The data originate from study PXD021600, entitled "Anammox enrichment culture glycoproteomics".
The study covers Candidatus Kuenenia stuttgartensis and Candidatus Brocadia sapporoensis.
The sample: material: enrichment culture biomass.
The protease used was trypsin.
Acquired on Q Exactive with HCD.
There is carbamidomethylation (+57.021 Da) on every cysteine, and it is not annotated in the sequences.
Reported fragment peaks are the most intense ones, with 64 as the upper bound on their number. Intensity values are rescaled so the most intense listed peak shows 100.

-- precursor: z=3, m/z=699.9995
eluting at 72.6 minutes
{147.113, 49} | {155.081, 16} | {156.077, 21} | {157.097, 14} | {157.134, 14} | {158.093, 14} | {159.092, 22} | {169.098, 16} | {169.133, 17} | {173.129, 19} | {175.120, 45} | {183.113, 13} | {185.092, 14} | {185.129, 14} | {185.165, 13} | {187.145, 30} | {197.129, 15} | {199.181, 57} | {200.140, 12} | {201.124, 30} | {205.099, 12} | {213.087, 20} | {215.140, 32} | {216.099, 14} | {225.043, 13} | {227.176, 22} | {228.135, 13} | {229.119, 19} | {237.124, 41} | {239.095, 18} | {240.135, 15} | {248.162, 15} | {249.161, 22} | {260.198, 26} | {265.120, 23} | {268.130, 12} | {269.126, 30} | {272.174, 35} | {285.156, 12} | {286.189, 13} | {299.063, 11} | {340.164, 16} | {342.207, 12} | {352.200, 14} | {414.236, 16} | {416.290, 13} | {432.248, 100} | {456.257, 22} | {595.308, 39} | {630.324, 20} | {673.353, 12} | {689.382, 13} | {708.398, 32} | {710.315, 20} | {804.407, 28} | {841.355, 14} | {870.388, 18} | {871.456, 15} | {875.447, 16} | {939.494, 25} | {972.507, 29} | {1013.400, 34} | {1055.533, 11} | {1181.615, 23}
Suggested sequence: TLHQDDMDGITYLYPSTK
Chance of being right: 0.99
Elemental formula: C92H140N22O32S
Calculated mass: 2096.9725 Da
Error: +2.0 ppm
Share of listed intensity explained: 32%
Bonds covered: 12 of 17
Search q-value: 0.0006
Precursor neutral mass: 2096.977 Da
Residues whose order the peaks leave open: T1-L2, Q4-D6, D8-G9, P15-S16
Ions assigned:
147.11 y1
248.16 y2
432.25 y4
595.31 y5
708.40 y6
871.46 y7
972.51 y8
215.14 b2
352.20 b3
710.32 b6
841.36 b7
1013.40 b9
414.24 y4-H2O
197.13 b2-H2O
187.15 a2